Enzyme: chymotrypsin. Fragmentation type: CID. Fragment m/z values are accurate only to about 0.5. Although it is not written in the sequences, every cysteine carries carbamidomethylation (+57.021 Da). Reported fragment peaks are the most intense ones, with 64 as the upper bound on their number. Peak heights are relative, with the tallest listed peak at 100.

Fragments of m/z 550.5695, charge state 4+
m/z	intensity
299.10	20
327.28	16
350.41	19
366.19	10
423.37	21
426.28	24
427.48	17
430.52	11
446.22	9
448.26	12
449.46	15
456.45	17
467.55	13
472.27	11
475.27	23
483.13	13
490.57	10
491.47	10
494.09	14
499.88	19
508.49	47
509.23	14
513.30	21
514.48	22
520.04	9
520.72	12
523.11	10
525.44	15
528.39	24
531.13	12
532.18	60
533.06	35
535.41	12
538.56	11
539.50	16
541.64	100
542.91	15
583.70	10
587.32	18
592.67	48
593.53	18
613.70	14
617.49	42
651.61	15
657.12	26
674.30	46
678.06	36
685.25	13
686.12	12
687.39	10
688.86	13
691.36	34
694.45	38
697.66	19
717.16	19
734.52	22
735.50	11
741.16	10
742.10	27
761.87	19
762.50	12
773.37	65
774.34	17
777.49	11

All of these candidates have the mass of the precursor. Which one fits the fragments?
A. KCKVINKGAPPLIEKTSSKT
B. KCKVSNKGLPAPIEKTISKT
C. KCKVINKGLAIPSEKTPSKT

KCKVSNKGLPAPIEKTISKT, labeled B. Count of matched b and y ions: 7 for A, 14 for B and 6 for C.

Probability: 0.99
Fragment matches:
448.26 y(4)
678.06 y(13)²⁺
742.10 y(14)²⁺
691.36 y(19)³⁺
697.66 b(13)²⁺
694.45 b(19)³⁺
508.49 b(9)²⁺ or b(14)³⁺
592.67 b(11)²⁺ or y(11)²⁺